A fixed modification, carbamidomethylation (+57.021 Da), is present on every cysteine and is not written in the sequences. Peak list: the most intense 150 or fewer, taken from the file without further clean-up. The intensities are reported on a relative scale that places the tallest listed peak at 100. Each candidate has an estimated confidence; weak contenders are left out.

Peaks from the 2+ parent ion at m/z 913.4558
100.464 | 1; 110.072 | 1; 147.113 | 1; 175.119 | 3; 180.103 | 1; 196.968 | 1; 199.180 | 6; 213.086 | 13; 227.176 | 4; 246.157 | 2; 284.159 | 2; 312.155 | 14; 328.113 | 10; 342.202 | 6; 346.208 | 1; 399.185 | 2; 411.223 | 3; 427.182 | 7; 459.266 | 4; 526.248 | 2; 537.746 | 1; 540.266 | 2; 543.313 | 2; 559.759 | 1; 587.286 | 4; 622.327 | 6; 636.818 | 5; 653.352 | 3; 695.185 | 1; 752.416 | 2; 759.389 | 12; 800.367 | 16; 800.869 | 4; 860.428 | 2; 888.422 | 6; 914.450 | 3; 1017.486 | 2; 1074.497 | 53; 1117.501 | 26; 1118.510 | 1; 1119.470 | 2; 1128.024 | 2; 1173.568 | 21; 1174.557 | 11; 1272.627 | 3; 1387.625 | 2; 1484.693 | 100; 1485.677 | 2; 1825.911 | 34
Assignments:
H immonium 110.072
y1 175.119
a2 199.180
internal DP 213.086
b2 227.176
y2 246.157
internal PDV 312.155
internal DPD 328.113
b3 342.202
internal PDVV 411.223
internal DPDV 427.182
y4 459.266
y9^2+ 537.746
y10^2+ 587.286
y5 622.327
y11^2+ 636.818
b6 653.352
b7 752.416
y6 759.389
y14^2+ 800.367
y14^2+ M+1 800.869
y7 888.422
y8 1017.486
y9 1074.497
y10 1173.568
y11 1272.627
y13 1484.693
prec 1825.911
First choice: ILDPDVVGEEHYNVAR (confidence 99%)
Precursor mass error: -2.0 ppm | Cleavages seen: 12 of 15 | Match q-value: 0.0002 | Order not fixed by the main ion series: P4-D5, N13-V14

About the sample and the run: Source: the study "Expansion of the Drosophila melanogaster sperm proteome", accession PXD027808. Taxon: Drosophila melanogaster. Sperm in LDS buffer with reducing agent, 1D SDS-PAGE, in-gel trypsin digestion; nano C18 EASY-spray column, 120 min acetonitrile gradient; Q Exactive, data-dependent Top 20 MS/MS. Experimental condition: strain: w1118; material: sperm from seminal vesicles; time: 7 days old; medium: cornmeal medium. Digestion enzyme: trypsin. Acquired on Q Exactive.